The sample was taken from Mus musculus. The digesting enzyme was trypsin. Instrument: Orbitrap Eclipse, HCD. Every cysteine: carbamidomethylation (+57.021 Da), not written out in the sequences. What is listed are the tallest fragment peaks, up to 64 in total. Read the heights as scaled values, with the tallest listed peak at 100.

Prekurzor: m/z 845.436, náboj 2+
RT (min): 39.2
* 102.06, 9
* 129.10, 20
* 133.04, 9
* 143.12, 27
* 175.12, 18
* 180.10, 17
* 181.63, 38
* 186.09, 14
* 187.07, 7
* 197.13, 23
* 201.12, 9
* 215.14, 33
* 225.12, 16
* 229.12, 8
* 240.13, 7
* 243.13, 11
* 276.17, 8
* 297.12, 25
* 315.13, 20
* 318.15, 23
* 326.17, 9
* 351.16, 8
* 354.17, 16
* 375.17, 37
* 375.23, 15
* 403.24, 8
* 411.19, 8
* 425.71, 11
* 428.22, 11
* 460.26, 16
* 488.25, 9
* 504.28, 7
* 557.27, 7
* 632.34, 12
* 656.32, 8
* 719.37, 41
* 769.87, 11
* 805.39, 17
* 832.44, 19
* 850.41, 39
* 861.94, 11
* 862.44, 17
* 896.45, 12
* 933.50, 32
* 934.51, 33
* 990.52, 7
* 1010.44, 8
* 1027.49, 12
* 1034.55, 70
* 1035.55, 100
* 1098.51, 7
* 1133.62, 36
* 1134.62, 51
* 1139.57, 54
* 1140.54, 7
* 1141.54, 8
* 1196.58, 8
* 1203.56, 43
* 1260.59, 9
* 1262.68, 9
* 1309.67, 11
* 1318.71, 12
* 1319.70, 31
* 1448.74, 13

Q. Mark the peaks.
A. [(175.12, "y1 +R"), (276.17, "y2 +T"), (375.23, "y3 +V"), (504.28, "y4 +E"), (632.34, "y5 +Q"), (719.37, "y6 +S"), (832.44, "y7 +L"), (933.50, "y8 +T"), (1034.55, "y9 +T"), (1133.62, "y10 +V"), (243.13, "b2 +EL"), (656.32, "b6"), (225.12, "b2-H2O"), (354.17, "b3-H2O"), (411.19, "b4-H2O"), (102.06, "a1"), (215.14, "a2"), (297.12, "int(EGQ-H2O)"), (315.13, "int(EGQ)"), (428.22, "int(LEGQ)"), (934.51, "y8 isotope")]

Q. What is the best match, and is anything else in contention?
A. ELEGQVTTLSQEVTR - 0.99

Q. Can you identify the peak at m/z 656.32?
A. m/z 656.32 is labelled b6, which refers to the first 6 residues (ELEGQV), charge 1+.